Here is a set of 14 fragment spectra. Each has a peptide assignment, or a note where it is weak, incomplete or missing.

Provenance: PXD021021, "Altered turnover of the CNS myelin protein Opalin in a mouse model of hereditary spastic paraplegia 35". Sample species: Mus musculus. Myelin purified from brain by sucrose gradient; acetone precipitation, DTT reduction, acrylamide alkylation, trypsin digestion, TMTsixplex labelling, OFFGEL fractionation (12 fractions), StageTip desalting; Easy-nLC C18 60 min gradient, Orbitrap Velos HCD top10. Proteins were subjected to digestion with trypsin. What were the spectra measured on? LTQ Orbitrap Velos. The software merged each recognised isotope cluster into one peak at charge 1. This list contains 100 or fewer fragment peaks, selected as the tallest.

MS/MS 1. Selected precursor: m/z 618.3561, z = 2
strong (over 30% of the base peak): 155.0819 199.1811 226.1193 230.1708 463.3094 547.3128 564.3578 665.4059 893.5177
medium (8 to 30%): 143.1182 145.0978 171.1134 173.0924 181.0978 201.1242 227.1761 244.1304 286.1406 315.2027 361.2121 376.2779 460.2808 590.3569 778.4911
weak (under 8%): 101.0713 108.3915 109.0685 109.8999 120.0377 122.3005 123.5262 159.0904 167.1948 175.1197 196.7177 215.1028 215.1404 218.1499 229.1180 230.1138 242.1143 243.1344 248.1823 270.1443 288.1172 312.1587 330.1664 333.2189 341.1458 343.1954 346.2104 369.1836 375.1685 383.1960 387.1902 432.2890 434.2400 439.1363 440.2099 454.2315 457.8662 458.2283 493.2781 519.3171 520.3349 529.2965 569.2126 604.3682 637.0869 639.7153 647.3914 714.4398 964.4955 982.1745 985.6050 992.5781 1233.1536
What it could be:
1) ATAVDITTSK(+229.16): 0.99
Explained intensity: 69%
Order not fixed by the main ion series: A1-T2
Peak annotations: {"int. AV-CO": 143.1182, "a2": 145.0978, "b2-H2O": 155.0819, "int. AV": 171.1134, "b2": 173.0924, "int. DI-CO": 201.1242, "int. VD": 215.1028, "int. IT": 215.1404, "b3-H2O": 226.1193, "int. DI": 229.1180, "cleaved tag": 230.1708, "b3": 244.1304, "int. AVD": 286.1406, "int. DIT-H2O": 312.1587, "a4": 315.2027, "int. DIT": 330.1664, "b4": 343.1954, "y1": 376.2779, "int. TAVD": 387.1902, "b5": 458.2283, "y2": 463.3094, "y3": 564.3578, "y4-H2O": 647.3914, "y4": 665.4059, "y5": 778.4911, "y6": 893.5177, "y7": 992.5781}

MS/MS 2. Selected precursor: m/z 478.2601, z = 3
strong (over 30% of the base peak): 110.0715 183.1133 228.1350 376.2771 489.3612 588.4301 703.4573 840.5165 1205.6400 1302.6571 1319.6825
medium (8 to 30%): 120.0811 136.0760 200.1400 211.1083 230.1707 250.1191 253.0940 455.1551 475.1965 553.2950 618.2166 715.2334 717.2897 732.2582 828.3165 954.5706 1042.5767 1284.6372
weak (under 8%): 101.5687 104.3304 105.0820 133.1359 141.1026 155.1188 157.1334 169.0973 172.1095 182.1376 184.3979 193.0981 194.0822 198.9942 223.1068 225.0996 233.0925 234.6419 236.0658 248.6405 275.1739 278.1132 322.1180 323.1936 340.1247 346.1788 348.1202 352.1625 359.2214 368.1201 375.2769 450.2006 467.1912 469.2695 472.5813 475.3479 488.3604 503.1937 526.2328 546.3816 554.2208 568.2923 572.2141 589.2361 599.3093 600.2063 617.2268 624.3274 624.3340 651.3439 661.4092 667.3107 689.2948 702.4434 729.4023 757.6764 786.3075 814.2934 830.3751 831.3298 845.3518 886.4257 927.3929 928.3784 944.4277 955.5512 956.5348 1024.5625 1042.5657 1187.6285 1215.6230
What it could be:
1) LNYSDHDVIK(+229.16): 0.99
Explained intensity: 71%
Order not fixed by the main ion series: none
Peak annotations: {"H immonium": 110.0715, "Y immonium": 136.0760, "a2": 200.1400, "b2-NH3": 211.1083, "int. DH-CO": 225.0996, "b2": 228.1350, "cleaved tag": 230.1707, "int. NY-CO": 250.1191, "int. DH": 253.0940, "int. NY": 278.1132, "int. SDH-H2O": 322.1180, "int. SDH": 340.1247, "int. HDV": 352.1625, "int. DHD": 368.1201, "y1": 376.2771, "int. SDHD": 455.1551, "int. DHDV": 467.1912, "y6-H2O 2+": 469.2695, "p-NH3 3+": 472.5813, "y2": 489.3612, "int. YSDH": 503.1937, "y3": 588.4301, "y9-H2O 2+": 651.3439, "y4": 703.4573, "b7-NH3": 828.3165, "y5": 840.5165, "b7": 845.3518, "b8-NH3": 927.3929, "y6": 955.5512, "y7-H2O": 1024.5625, "y7": 1042.5767, "y8-H2O": 1187.6285, "y8": 1205.6400, "y9-NH3": 1302.6571, "y9": 1319.6825}

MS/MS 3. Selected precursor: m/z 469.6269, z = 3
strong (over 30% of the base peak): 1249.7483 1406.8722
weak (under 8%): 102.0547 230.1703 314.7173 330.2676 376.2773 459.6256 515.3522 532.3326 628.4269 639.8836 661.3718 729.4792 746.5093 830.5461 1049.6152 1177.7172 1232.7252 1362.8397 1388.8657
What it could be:
1) (+229.16)-KSSETLRK(+229.16): 0.60
2) K(+229.16)SSETLRK(+229.16): 0.10
Same sequence; the site is what is uncertain.
Peak annotations, assuming the first: {"E immonium": 102.0547, "cleaved tag": 230.1703, "y3-NH3 2+": 314.7173, "a1": 330.2676, "y1": 376.2773, "y2-NH3": 515.3522, "b3": 532.3326, "b4": 661.3718, "y4-NH3": 729.4792, "y4": 746.5093, "y7": 1049.6152, "p": 1406.8722}

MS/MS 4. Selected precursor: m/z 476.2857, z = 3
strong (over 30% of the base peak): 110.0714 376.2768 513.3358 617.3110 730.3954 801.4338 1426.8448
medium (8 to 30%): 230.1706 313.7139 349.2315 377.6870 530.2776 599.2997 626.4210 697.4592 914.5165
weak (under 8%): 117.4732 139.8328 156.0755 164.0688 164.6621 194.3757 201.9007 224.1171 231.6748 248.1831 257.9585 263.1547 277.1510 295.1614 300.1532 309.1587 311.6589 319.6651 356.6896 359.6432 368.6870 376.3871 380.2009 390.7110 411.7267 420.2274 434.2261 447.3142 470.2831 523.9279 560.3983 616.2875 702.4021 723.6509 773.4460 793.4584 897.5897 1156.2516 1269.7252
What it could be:
1) (+229.16)-GQN(+0.98)SLALHK(+229.16): 0.70
2) (+229.16)-GQ(+0.98)NSLALHK(+229.16): 0.25
Same sequence; the site is what is uncertain.
Peak annotations, assuming the first: {"H immonium": 110.0714, "cleaved tag": 230.1706, "y3 2+": 313.7139, "y4 2+": 349.2315, "y1": 376.2768, "p-H2O 3+": 470.2831, "y2": 513.3358, "b3": 530.2776, "b4-H2O": 599.2997, "b4": 617.3110, "y3": 626.4210, "y4": 697.4592, "a5": 702.4021, "b5": 730.3954, "b6": 801.4338, "b7": 914.5165, "p": 1426.8448}

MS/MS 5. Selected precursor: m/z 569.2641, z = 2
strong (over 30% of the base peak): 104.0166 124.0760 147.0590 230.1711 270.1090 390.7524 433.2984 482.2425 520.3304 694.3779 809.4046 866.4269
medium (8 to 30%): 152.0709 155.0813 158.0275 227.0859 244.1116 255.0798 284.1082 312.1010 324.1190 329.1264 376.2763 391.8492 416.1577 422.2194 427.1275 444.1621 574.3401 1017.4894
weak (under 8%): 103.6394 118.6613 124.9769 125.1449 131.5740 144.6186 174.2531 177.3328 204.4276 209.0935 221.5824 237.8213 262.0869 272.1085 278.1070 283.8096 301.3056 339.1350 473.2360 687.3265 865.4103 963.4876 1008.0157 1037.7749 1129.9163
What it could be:
1) C(+71.04)PGDC(+71.04)SGK(+229.16): 0.99
Explained intensity: 57%
Order not fixed by the main ion series: none
Peak annotations: {"a1": 147.0590, "int. PG": 155.0813, "cleaved tag": 230.1711, "a2": 244.1116, "int. C(+71.04)S": 262.0869, "int. PGD": 270.1090, "b2": 272.1085, "b3": 329.1264, "y1": 376.2763, "y2": 433.2984, "y7-H2O 2+": 473.2360, "y7 2+": 482.2425, "y3": 520.3304, "y4": 694.3779, "y5": 809.4046, "y6": 866.4269, "y7": 963.4876}

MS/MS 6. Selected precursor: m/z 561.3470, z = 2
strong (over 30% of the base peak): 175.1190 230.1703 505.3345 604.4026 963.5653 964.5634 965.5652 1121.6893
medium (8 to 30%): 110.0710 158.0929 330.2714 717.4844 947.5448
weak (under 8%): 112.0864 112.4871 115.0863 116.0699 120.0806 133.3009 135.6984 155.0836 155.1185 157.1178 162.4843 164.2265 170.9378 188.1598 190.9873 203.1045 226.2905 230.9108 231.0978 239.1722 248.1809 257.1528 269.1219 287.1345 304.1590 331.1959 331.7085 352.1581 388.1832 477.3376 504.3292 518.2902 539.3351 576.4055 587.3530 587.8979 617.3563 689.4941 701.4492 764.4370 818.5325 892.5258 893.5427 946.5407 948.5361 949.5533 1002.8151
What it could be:
1) K(+229.16)FVLTER: 0.85
Explained intensity: 54%
Order not fixed by the main ion series: none
Peak annotations: {"R-NH3 immonium": 112.0864, "F immonium": 120.0806, "y1-NH3": 158.0929, "y1": 175.1190, "cleaved tag": 230.1703, "y2-NH3": 287.1345, "y2": 304.1590, "a1": 330.2714, "y3-NH3": 388.1832, "a2": 477.3376, "b2": 505.3345, "y4": 518.2902, "a3": 576.4055, "b3": 604.4026, "y5": 617.3563, "a4": 689.4941, "b4": 717.4844, "y6": 764.4370, "b5": 818.5325, "p": 1121.6893}

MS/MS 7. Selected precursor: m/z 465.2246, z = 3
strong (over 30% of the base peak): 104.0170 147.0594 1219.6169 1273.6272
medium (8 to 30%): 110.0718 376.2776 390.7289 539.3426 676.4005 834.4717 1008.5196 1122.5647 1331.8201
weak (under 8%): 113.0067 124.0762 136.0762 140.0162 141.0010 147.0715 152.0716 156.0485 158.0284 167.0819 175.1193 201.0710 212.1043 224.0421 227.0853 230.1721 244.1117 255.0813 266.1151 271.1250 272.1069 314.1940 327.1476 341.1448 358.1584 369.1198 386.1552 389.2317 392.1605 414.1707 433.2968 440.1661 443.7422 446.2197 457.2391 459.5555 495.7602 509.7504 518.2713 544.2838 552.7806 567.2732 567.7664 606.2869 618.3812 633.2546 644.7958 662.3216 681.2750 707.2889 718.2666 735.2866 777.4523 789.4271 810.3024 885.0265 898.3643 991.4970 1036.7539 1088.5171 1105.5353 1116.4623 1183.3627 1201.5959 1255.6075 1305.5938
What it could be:
1) C(+71.04)PNC(+71.04)GTHYK(+229.16): 0.99
Explained intensity: 45%
Order not fixed by the main ion series: none
Peak annotations: {"H immonium": 110.0718, "Y immonium": 136.0762, "a1": 147.0594, "int. PN": 212.1043, "cleaved tag": 230.1721, "a2": 244.1117, "b2": 272.1069, "a3": 358.1584, "b3-NH3": 369.1198, "y1": 376.2776, "b3": 386.1552, "y4 2+": 389.2317, "p-NH3 3+": 459.5555, "y6-H2O 2+": 495.7602, "y2": 539.3426, "y7-H2O 2+": 552.7806, "y3": 676.4005, "b6": 718.2666, "y4": 777.4523, "y5": 834.4717, "y6-NH3": 991.4970, "y6": 1008.5196, "y7-NH3": 1105.5353, "y7": 1122.5647, "y8-H2O": 1201.5959, "y8": 1219.6169}

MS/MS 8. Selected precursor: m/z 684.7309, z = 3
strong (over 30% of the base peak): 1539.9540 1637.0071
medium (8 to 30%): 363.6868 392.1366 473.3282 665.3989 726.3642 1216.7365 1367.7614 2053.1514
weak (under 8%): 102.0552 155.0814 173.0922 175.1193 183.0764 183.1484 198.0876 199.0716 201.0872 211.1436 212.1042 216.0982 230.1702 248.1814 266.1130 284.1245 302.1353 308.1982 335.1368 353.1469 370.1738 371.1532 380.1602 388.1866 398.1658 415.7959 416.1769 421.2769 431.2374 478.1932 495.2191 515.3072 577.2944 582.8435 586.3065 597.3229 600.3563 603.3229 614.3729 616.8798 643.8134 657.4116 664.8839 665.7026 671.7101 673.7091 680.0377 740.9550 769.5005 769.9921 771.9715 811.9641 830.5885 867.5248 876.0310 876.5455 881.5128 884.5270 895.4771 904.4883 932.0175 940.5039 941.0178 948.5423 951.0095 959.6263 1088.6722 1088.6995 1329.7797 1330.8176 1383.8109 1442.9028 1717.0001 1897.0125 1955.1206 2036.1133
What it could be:
1) EATNPPIIQEEK(+229.16)PK(+229.16): 0.99
Explained intensity: 51%
Order not fixed by the main ion series: E1-A2, P13-K14
Peak annotations: {"a1": 102.0552, "a2": 173.0922, "b2-H2O": 183.0764, "int. PI-CO": 183.1484, "int. TN-H2O": 198.0876, "b2": 201.0872, "int. PI": 211.1436, "int. NP": 212.1042, "int. TN": 216.0982, "cleaved tag": 230.1702, "b3-H2O": 284.1245, "b3": 302.1353, "int. PPI": 308.1982, "b4-H2O": 398.1658, "y3 2+": 415.7959, "b4": 416.1769, "y2": 473.3282, "b5-H2O": 495.2191, "y6-NH3 2+": 600.3563, "y3": 830.5885, "y11-NH3 2+": 867.5248, "y11 2+": 876.0310, "y4": 959.6263, "y5": 1088.6722, "y6": 1216.7365, "y8": 1442.9028, "y9": 1539.9540, "y10": 1637.0071}

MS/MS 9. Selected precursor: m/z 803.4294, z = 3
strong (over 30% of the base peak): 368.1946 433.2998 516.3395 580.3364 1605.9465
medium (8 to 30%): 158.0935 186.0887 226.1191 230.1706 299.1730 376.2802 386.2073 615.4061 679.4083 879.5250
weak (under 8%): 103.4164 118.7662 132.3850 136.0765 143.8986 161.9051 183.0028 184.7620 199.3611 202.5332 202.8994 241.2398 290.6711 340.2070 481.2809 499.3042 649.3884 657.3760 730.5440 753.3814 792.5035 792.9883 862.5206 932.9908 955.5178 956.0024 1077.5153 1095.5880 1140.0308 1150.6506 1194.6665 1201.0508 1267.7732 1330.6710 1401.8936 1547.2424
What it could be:
1) NAISLPQLNQATYDSLVM(+15.99)GK(+229.16): 0.90
Explained intensity: 61%
Order not fixed by the main ion series: N1-A2, P6-D14, S15-L16
Peak annotations: {"Y immonium": 136.0765, "a2": 158.0935, "b2": 186.0887, "int. PQ": 226.1191, "cleaved tag": 230.1706, "y3 2+": 290.6711, "b3": 299.1730, "y4 2+": 340.2070, "b4-H2O": 368.1946, "y1": 376.2802, "b4": 386.2073, "y2": 433.2998, "b5-H2O": 481.2809, "y3-CH4SO": 516.3395, "y3": 580.3364, "y4-CH4SO": 615.4061, "y4": 679.4083, "y6": 879.5250, "y15 2+": 955.5178, "y9-CH4SO": 1194.6665}

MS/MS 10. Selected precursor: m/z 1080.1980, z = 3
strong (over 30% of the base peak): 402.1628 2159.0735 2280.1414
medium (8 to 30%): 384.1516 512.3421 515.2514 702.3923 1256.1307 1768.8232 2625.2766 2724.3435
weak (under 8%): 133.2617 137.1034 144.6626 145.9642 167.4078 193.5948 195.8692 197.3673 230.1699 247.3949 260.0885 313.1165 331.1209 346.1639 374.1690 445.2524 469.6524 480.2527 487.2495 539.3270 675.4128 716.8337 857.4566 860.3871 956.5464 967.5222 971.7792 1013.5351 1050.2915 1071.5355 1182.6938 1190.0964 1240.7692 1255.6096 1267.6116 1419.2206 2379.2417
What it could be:
1) SGDAAIVDMVPGK(+229.16)PMC(+71.04)VESFSDYPPLGR: 0.90
Explained intensity: 62%
Order not fixed by the main ion series: S1-D3, P11-K13, P14-V17, E18-D22, P24-R28
Peak annotations: {"cleaved tag": 230.1699, "b3": 260.0885, "b4-H2O": 313.1165, "b4": 331.1209, "a5": 374.1690, "b5-H2O": 384.1516, "b5": 402.1628, "a6": 487.2495, "int. PGK(+229.16)": 512.3421, "b6": 515.2514, "y5": 539.3270, "y6": 702.3923, "b9": 860.3871, "y19 2+": 1190.0964, "y20 2+": 1255.6096, "y11": 1267.6116, "y23 2+": 1419.2206, "y15": 1768.8232, "y18": 2280.1414, "y19": 2379.2417, "y21": 2625.2766, "y22": 2724.3435}

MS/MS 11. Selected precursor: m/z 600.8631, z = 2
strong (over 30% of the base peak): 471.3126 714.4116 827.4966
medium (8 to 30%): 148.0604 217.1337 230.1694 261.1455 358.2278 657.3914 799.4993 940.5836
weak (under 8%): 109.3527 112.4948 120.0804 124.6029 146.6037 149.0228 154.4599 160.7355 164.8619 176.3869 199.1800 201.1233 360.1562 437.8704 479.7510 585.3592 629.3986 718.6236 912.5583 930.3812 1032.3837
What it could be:
1) (+229.16)-QLWGLLIE: 0.99
Explained intensity: 77%
Peptide ends: one end was not made by the enzyme
Order not fixed by the main ion series: none
Peak annotations: {"y1": 148.0604, "cleaved tag": 230.1694, "y2": 261.1455, "b1": 358.2278, "b2": 471.3126, "a3": 629.3986, "b3": 657.3914, "b4": 714.4116, "a5": 799.4993, "b5": 827.4966, "b6": 940.5836}

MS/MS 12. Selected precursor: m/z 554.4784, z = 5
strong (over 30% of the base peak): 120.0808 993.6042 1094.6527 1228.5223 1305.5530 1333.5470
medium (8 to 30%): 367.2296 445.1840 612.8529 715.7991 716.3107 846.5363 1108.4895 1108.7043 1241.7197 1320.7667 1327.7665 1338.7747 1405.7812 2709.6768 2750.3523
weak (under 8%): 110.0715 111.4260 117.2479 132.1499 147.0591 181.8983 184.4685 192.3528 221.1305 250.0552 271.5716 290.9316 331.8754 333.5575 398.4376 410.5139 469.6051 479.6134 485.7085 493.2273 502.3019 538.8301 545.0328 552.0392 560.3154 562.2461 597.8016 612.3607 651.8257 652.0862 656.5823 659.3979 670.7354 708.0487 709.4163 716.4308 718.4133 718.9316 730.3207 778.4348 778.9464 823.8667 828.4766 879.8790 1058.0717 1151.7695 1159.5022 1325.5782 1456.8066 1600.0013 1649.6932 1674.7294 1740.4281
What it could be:
1) FSEHFSIHC(+71.04)C(+71.04)PPFTFLNSK(+229.16)R: 0.90
Explained intensity: 64%
Order not fixed by the main ion series: F1-H8, N17-R20
Peak annotations: {"H immonium": 110.0715, "F immonium": 120.0808, "y6 3+": 331.8754, "y4 2+": 367.2296, "b10 3+": 445.1840, "b8 2+": 493.2273, "y7-H2O 2+": 538.8301, "y8-H2O 2+": 612.3607, "y8-NH3 2+": 612.8529, "y10-H2O 2+": 709.4163, "b11 2+": 715.7991, "y4-NH3": 716.4308, "y10 2+": 718.4133, "y5": 846.5363, "y6": 993.6042, "y7": 1094.6527, "b9": 1159.5022, "y8": 1241.7197, "a10": 1305.5530, "y9-H2O": 1320.7667, "b10": 1333.5470, "y9": 1338.7747, "b13": 1674.7294}

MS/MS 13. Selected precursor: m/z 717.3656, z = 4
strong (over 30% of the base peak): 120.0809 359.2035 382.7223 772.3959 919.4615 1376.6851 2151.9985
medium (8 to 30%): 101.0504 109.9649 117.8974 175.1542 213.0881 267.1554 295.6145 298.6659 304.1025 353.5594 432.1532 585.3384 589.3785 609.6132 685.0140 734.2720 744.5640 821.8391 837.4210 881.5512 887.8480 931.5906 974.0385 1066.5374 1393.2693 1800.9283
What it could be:
1) C(+71.04)EQC(+71.04)QSVVK(+229.16)PDIVFFGENLPSR: 0.90
Explained intensity: 50%
Order not fixed by the main ion series: C1-Q3, C4-Q5, S6-V7, V8-K9, P10-V13, G16-L19, P20-R22
Peak annotations: {"F immonium": 120.0809, "int. PD": 213.0881, "y3": 359.2035, "b3": 432.1532, "b5": 734.2720, "y7": 772.3959, "y8": 919.4615, "y15 2+": 974.0385, "y9": 1066.5374, "b9": 1376.6851, "b13": 1800.9283}

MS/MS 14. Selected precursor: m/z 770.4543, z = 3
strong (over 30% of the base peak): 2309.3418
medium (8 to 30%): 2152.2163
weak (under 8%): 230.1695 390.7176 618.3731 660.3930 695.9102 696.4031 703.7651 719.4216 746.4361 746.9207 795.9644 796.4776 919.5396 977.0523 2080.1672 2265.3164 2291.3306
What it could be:
1) (+229.16)-TTICGK(+229.16)GLSATVTGGQK(+229.16): 0.90
Explained intensity: 76%
Order not fixed by the main ion series: T1-S9, G14-K17
Peak annotations: {"cleaved tag": 230.1695, "y4": 618.3731, "b9 2+": 660.3930, "b10 2+": 695.9102, "y5": 719.4216, "b11 2+": 746.4361, "b12 2+": 795.9644, "y7": 919.5396, "p": 2309.3418}